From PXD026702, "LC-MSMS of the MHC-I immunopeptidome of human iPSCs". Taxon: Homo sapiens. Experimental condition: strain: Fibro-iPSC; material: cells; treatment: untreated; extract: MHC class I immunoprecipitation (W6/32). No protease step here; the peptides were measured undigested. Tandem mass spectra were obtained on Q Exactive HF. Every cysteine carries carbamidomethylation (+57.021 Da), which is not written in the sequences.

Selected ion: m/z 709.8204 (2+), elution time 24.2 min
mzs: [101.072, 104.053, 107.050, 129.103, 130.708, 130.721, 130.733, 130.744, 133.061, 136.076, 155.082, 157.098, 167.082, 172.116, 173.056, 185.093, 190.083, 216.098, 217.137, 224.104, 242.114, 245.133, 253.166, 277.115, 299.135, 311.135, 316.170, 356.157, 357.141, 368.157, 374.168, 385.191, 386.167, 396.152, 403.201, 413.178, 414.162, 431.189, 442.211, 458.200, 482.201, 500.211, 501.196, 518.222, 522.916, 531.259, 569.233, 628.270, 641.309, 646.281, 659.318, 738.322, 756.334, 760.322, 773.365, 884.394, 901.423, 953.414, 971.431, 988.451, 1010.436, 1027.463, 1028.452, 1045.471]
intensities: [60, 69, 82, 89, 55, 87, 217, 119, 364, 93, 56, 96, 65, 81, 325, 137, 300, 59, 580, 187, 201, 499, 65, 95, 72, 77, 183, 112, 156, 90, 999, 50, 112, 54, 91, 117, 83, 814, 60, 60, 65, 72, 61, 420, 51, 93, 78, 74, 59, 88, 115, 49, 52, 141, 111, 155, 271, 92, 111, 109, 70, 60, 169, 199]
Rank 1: MLASQQNQSGPSGN [99%]
Mods: none
Chemical formula: C55H91N19O23S
Mass error: +0.5 ppm
Backbone bonds with an ion: 12 of 13
Species: Homo sapiens
What each peak is: 133.061 y1; 190.083 y2; 277.115 y3; 374.168 y4; 431.189 y5; 518.222 y6; 646.281 y7; 760.322 y8; 245.133 b2; 316.170 b3; 403.201 b4; 531.259 b5; 659.318 b6; 773.365 b7; 901.423 b8; 988.451 b9; 1045.471 b10; 173.056 y2-NH3; 356.157 y4-H2O; 357.141 y4-NH3; 413.178 y5-H2O; 414.162 y5-NH3; 500.211 y6-H2O; 501.196 y6-NH3; 628.270 y7-H2O; 385.191 b4-H2O; 641.309 b6-H2O; 756.334 b7-NH3; 884.394 b8-NH3; 971.431 b9-NH3; 1027.463 b10-H2O; 1028.452 b10-NH3; 217.137 a2; 155.082 internal-GP; 157.098 internal-PS-CO; 167.082 internal-PS-H2O; 185.093 internal-PS; 216.098 internal-SQ; 224.104 internal-SGP-H2O; 242.114 internal-SGP; 299.135 internal-GPSG; 458.200 internal-SQQN; 101.072 Q immonium; 104.053 M immonium